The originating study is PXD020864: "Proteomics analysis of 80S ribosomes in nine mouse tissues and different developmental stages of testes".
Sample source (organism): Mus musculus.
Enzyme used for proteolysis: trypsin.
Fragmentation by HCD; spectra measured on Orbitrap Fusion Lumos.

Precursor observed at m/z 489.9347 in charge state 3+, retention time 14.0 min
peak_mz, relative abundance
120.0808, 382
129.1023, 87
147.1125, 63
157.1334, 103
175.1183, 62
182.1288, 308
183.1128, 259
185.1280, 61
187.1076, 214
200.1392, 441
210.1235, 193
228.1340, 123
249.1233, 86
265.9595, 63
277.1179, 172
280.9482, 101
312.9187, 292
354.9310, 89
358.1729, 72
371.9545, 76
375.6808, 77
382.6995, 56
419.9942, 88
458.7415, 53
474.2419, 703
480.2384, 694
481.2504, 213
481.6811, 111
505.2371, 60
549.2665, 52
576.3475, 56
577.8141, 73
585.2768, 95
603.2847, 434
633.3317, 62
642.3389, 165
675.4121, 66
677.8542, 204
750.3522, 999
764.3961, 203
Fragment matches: {"y1 +K": 147.11, "y5": 576.35, "y6 +V": 675.41, "y11++": 577.81, "y12++ +E": 642.34, "y13++ +A": 677.85, "b2 +LA": 185.13, "y1-H2O": 129.10, "y12-H2O++": 633.33, "a2": 157.13}
Best match: LAEDGAHVVVSSRK, 90%
Precursor error: -1.3 ppm
Matched intensity: 12%
Cleavages seen: 6 of 13
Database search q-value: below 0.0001
Protein: Dehydrogenase/reductase SDR family member 4 (Dhrs4, Q99LB2)
Taxon: Mus musculus